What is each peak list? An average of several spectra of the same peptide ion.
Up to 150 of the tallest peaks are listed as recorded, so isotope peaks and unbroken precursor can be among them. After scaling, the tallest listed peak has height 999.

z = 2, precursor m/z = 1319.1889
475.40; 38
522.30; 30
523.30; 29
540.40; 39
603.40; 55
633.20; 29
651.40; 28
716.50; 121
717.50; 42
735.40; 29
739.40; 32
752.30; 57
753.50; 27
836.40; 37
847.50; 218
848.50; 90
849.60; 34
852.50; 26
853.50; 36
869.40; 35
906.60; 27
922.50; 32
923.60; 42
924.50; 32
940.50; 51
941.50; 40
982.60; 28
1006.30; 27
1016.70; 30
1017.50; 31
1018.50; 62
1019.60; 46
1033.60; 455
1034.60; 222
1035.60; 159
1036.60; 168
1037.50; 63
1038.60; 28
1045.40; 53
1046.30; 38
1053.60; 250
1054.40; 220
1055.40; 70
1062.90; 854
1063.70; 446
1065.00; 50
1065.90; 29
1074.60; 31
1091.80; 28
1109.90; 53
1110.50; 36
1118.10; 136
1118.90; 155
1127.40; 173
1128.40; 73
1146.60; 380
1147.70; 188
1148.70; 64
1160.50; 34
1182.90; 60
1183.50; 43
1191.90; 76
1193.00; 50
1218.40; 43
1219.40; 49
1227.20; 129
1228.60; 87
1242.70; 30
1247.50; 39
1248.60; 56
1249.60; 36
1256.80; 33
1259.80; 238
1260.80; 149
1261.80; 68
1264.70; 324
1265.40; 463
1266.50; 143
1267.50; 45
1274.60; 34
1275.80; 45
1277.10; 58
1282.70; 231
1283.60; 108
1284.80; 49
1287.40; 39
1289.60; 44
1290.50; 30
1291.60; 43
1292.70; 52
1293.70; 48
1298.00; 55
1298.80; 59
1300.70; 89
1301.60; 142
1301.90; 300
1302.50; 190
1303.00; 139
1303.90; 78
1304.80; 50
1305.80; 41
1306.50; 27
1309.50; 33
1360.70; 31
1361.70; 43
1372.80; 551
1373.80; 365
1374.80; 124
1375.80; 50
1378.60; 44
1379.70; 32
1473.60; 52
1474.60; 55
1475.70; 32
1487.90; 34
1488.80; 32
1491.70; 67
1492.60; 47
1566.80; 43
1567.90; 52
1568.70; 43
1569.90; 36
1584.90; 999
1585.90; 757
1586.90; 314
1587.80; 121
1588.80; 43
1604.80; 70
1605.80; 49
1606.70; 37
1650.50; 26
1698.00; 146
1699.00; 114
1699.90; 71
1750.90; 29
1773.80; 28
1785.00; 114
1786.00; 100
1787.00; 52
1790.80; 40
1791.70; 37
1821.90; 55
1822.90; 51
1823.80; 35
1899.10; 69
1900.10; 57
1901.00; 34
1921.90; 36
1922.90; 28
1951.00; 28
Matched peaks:
475.40 y4
603.40 y5
716.50 y6
847.50 y7
1033.60 y8
1146.60 y9
1259.80 y10
1372.80 y11
1487.90 y12
1584.90 y13
1698.00 y14
1785.00 y15
1899.10 y16
1062.90 y18 2+
1127.40 y19 2+
1227.20 y21 2+
739.40 b7
853.50 b8
940.50 b9
1053.60 b10
1604.80 b15
1242.70 y10-NH3
1567.90 y13-NH3
1118.10 y19-H2O 2+
836.40 b8-NH3
922.50 b9-H2O
1036.60 b10-NH3
1248.60 b12-NH3
1360.70 b13-H2O
1361.70 b13-NH3
717.50 y6 iso1
848.50 y7 iso1
1034.60 y8 iso1
1037.50 b10-NH3 iso1
1147.70 y9 iso1
1249.60 b12-NH3 iso1
1260.80 y10 iso1
1373.80 y11 iso1
1488.80 y12 iso1
1585.90 y13 iso1
1605.80 b15 iso1
1699.00 y14 iso1
1786.00 y15 iso1
1900.10 y16 iso1
Putative peptide: ALAEEPQNSLPDIIIWMLQGDKR, 99%
Modified residues: none
Elemental formula: C117H189N31O36S
Calculated mass: 2636.3632 Da
Bond coverage: 16 of 22

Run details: Source species: Rattus norvegicus. Fragmentation method: CID. Fragments were measured at unit resolution, so match them within 0.5 m/z.